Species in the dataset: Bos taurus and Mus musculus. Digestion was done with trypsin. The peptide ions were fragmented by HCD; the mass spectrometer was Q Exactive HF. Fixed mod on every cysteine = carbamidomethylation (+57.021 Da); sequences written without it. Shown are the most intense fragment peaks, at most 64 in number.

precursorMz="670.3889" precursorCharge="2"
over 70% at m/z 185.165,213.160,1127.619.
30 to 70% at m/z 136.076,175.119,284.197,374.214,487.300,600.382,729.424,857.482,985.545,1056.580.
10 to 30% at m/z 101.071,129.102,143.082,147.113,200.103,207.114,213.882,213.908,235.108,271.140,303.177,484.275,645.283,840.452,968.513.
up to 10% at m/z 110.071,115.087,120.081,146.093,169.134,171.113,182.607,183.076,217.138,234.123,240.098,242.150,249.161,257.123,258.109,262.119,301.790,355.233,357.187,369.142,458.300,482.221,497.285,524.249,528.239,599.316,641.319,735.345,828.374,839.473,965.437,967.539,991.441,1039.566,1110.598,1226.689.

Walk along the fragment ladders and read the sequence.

For precursor m/z 670.3889 and charge 2+: neutral mass 1338.763 Da.

y ions: C-terminus first, starting mass water plus a proton (19.018):
y1 175.119: +156.101 = R
y2 303.177: +128.058 = Q
y3 374.214: +71.037 = A
y4 487.300: +113.086 = L/I
y5 600.382: +113.082 = L/I
y6 729.424: +129.042 = E
y7 857.482: +128.058 = Q
y8 985.545: +128.063 = Q
y9 1056.580: +71.035 = A
y10 1127.619: +71.039 = A
y11 1226.689: +99.070 = V
Subtracting the last y ion from MH+: 113.08 = L/I

Beginning at a proton (1.007), read the b ions from the N-terminus:
b2 213.160: +212.153 = possibly L/I + V (order not shown)
b3 284.197: +71.037 = A
b4 355.233: +71.036 = A

The sequence assigned to this spectrum is IVAAQQELLAQR, and its computed mass is 1338.762 Da. The ladders do not distinguish L from I.

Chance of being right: 0.99
Explained peaks:
185.17 a2
1127.62 y10
213.16 b2
857.48 y7
284.20 b3
374.21 y3
1056.58 y9
600.38 y5
985.55 y8
729.42 y6
175.12 y1
487.30 y4
101.07 imm(Q)
968.51 y8-17
303.18 y2
143.08 int. AA
200.10 int. AQ
484.28 y8-18^2
840.45 y7-17
271.14 int. AAQ
171.11 int. VA
240.10 int. QE-18
967.54 y8-18
242.15 int. VAA
1226.69 y11
1110.60 y10-17
357.19 y3-17
839.47 y7-18
355.23 b4
115.09 int. AA-28
257.12 int. QQ
258.11 int. QE